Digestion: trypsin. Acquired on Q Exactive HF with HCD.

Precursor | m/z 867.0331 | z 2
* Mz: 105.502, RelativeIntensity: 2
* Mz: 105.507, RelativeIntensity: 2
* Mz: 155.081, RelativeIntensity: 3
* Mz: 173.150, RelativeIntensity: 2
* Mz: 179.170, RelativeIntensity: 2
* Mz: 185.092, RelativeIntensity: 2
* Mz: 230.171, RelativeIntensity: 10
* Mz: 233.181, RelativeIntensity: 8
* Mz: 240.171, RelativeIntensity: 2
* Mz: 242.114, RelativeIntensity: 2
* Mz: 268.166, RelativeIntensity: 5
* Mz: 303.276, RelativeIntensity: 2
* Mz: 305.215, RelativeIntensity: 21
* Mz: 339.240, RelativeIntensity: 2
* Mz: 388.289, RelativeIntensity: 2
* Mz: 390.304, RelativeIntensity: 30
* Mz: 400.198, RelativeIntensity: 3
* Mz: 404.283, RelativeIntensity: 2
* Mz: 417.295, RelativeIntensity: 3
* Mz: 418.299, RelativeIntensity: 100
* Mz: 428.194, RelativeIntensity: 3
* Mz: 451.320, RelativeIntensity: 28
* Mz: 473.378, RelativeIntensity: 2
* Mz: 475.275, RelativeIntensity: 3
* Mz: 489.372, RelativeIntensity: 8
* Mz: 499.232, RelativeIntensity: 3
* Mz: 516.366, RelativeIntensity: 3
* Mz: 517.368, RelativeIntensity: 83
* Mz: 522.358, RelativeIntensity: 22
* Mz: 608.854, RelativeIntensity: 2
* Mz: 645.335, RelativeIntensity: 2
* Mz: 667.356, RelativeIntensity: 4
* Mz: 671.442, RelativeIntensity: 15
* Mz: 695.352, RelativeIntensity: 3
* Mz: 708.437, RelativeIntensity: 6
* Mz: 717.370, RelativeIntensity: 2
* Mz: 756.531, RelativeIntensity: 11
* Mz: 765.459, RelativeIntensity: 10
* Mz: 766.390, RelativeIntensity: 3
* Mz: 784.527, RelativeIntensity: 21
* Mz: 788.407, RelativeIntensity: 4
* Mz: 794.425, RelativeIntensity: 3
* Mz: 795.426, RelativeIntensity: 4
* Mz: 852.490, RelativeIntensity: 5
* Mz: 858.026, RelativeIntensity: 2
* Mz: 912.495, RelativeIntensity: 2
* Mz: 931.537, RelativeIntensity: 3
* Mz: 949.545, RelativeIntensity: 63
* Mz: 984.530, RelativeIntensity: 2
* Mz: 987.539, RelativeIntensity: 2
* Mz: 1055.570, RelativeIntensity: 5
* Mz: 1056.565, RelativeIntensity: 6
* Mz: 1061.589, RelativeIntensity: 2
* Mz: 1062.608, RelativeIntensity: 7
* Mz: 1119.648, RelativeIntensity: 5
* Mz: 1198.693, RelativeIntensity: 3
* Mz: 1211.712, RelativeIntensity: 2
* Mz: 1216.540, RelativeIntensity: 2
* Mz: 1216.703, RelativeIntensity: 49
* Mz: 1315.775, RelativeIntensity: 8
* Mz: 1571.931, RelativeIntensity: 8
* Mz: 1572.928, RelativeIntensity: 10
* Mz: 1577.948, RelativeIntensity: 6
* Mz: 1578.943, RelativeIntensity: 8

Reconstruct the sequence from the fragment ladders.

The precursor ion at m/z 867.0331 carries charge 2+, so its neutral mass is 1732.052 Da.

Take water plus a proton (19.018) as the start and read the y series from the C-terminus:
y1 451.320: +432.302 = K(+304.21)
y2 522.358: +71.038 = A
y3 708.437: +186.079 = W
y4 765.459: +57.022 = G
y5 852.490: +87.031 = S
y6 949.545: +97.055 = P
y8 1119.648: +170.103 = a gap that fits A + V, or G + L/I (order open)
y9 1216.703: +97.055 = P
y10 1315.775: +99.072 = V
Subtract the last y ion from the whole peptide (MH+): 417.28 = L/I with the terminal +304.21

b ladder, read from the N-terminal end, beginning with a proton (1.007):
b1 418.299: +417.292 = L/I with the terminal +304.21
b2 517.368: +99.069 = V
b4 671.442: +154.074 = a gap that fits G + P (order open)
b5 784.527: +113.085 = L/I
b? 1211.712: +427.185 = residues left unassigned
Whole peptide (MH+, less water) minus the last b ion: 503.34 = a gap that fits A + K(+304.21) (order open)

Across the two ladders, b 671.442 to the complement of y 1119.648: 57.02 = G

The spectrum matches [+304.2071]-IVPGLPSGWAK[+304.2071], whose calculated mass is 1732.053 Da. The ladders do not distinguish L from I.

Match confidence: 0.99
Labelled peaks:
155.081 int(PG)
185.092 int(PS)
242.114 int(PSG)
268.166 int(PGL)
305.215 tag ion
390.304 a1
418.299 b1
428.194 int(PSGW)
451.320 y1
475.275 y6++
489.372 a2
499.232 int(PSGWA)
517.368 b2
522.358 y2
608.854 y9++
671.442 b4
708.437 y3
756.531 a5
765.459 y4
784.527 b5
852.490 y5
858.026 precursor-H2O++
931.537 y6-H2O
949.545 y6
1119.648 y8
1198.693 y9-H2O
1211.712 b9
1216.703 y9
1315.775 y10